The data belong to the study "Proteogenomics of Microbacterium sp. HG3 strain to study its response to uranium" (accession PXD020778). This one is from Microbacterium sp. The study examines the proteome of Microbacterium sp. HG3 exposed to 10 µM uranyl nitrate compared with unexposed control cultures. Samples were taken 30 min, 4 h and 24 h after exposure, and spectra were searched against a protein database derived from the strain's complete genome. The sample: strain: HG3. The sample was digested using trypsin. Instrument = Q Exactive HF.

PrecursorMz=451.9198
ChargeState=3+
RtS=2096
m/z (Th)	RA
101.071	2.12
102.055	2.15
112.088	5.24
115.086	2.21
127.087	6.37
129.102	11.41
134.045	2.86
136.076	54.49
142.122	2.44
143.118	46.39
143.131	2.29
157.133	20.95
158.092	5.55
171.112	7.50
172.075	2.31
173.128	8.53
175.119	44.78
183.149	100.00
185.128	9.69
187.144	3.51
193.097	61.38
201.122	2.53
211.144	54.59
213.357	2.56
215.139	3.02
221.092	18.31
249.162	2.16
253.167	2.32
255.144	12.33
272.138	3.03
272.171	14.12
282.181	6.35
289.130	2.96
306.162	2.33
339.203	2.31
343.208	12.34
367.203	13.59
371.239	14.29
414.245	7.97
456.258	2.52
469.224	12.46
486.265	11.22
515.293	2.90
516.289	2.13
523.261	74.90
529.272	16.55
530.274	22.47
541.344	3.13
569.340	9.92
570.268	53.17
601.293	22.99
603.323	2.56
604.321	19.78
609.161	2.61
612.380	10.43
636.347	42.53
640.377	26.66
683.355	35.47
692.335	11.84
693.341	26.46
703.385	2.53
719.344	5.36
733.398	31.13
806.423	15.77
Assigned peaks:
y1: 175.119
y2: 272.171
y3: 371.239
y4: 486.265
y5: 601.293
b4: 456.258
b5: 569.340
b6: 640.377
y1-NH3: 158.092
y2-NH3: 255.144
b2-NH3: 253.167
b2-NH3^2+: 127.087
a5: 541.344
a6: 612.380
immonium E: 102.055
immonium R-NH3: 112.088
Ranked matches:
1. IREGIAIDDVPR (prob. 99%)
PTMs: none | Calculated monoisotopic mass: 1352.7412 Da | Precursor error: -2.7 ppm | Intensity explained: 19% | Backbone bonds with an ion: 8 of 11 | Residues whose order the peaks leave open: I1-G4